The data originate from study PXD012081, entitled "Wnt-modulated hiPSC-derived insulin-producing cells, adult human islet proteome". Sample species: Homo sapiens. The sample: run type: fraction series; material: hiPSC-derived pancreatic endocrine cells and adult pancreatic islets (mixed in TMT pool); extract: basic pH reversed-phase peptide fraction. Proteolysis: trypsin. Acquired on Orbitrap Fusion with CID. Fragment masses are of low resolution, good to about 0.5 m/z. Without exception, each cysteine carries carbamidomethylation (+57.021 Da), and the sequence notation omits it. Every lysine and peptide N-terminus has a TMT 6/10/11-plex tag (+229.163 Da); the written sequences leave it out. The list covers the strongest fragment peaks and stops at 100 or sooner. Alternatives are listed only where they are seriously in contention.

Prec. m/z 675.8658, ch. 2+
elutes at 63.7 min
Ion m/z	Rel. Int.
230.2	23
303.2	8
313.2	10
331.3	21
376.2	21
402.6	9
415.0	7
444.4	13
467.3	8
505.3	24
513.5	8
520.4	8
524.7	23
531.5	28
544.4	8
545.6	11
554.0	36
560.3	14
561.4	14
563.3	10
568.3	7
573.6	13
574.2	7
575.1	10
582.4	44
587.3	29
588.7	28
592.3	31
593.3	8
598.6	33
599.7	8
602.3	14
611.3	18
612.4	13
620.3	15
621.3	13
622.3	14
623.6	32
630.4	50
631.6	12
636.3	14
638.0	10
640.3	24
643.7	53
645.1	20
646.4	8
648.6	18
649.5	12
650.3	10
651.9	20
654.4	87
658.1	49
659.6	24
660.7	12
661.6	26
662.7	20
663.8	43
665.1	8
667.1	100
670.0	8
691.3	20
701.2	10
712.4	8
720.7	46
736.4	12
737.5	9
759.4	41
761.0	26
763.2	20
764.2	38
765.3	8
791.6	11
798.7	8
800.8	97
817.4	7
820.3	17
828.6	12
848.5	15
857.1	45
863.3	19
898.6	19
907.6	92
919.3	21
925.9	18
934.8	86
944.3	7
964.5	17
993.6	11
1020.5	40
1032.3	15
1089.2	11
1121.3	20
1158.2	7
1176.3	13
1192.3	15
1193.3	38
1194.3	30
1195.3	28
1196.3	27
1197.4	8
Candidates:
- TLSVECLGSR: 0.99
Theoretical neutral mass: 1349.7176 Da; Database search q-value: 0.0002; Source protein: Docking protein 4 (DOK4, Q8TEW6); Order not shown by the fragments: C6-R10
Ion assignments: 667.1 [p-H2O^2] | 907.6 [y(8)] | 630.4 [b(4)] | 759.4 [b(5)] | 1020.5 [y(9)] | 592.3 [y(5)] | 331.3 [b(1)] | 820.3 [y(7)] | 602.3 [a(4)] | 444.4 [b(2)] | 631.6 [b(4) iso1] | 593.3 [y(5) iso1] | 513.5 [b(3)-H2O] | 303.2 [a(1)] | 574.2 [y(5)-H2O]